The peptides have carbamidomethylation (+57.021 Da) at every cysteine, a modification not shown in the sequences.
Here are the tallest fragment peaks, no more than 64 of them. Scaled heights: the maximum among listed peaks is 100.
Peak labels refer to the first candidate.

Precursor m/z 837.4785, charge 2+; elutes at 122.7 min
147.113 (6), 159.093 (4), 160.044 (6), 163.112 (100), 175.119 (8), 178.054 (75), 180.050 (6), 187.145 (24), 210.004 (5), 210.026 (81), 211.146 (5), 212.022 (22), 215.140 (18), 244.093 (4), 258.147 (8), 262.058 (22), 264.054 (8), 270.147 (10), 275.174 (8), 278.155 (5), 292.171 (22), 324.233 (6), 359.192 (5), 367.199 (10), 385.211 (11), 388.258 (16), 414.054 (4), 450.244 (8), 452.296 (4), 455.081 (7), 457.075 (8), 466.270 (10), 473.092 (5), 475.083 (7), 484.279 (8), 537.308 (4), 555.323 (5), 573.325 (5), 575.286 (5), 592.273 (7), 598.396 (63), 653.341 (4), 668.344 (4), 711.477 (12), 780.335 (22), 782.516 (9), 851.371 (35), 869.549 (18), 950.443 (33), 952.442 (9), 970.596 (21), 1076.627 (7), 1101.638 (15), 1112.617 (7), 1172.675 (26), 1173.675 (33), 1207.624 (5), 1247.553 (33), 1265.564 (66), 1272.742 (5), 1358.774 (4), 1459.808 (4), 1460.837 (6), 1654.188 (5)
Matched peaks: y1+ at 147.113; a2+ at 187.145; b2+ at 215.140; y2-NH3+ at 258.147; y2+ at 275.174; int TSVA at 359.192; b4-H2O+ at 385.211; y3+ at 388.258; b5-H2O+ at 484.279; b6+ at 573.325; y5+ at 598.396; y6+ at 711.477; y7+ at 782.516; y8+ at 869.549; y9+ at 970.596; y10+ at 1101.638; y11+ at 1172.675; y11+ M+1 at 1173.675; y13+ at 1358.774
Ranking:
1. TITSVAMTSALPIIQK, firm
Monoisotopic mass: 1672.9433 Da | Precursor mass error: -0.5 ppm | Share of listed intensity explained: 30% | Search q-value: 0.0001 | Protein: Perilipin-2 (PLIN2, Q99541) | Position in protein: 56-71 | Neutral mass: 1672.942 Da

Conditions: Species sampled: Homo sapiens. Sample details: strain: Huh7.5; material: hepatoma cells; treatment: transfected with eYFP-ATZ; extract: GFP-Trap pull-down of eYFP-ATZ. Proteins were cut into peptides with trypsin. Fragmentation = HCD.